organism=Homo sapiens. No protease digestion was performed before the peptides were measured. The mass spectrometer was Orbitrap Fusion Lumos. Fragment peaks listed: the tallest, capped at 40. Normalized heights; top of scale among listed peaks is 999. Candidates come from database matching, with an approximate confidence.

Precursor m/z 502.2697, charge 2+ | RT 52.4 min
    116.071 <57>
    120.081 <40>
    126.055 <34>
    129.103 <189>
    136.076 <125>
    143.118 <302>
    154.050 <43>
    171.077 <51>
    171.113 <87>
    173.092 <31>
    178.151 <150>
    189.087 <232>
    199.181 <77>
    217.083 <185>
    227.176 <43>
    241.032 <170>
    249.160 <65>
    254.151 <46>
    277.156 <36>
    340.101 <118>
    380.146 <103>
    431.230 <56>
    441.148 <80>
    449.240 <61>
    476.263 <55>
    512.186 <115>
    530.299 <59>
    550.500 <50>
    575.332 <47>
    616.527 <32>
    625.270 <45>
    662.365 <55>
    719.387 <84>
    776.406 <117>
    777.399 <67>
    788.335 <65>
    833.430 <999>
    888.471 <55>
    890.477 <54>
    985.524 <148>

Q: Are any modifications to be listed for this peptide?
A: None.

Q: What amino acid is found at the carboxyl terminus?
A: Proline, P.

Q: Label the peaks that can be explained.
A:
y1 +P 116.071
y2 +G 173.092
y4 +RF 476.263
y5 +V 575.332
y6 +S 662.365
y7 +G 719.387
y8 +G 776.406
y9 +G 833.430
b2 +GL 171.113
b10 888.471
a2 143.118
immonium F 120.081

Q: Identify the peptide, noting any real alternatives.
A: {"GLGGGSVRFGP": "99%"}

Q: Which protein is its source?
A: Keratin, type I cytoskeletal 19 (KRT19, P08727), residues 17 to 27.

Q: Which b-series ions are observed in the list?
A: b2 and b10.

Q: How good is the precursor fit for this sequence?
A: The error is +0.2 ppm, given a calculated m/z of 502.2696.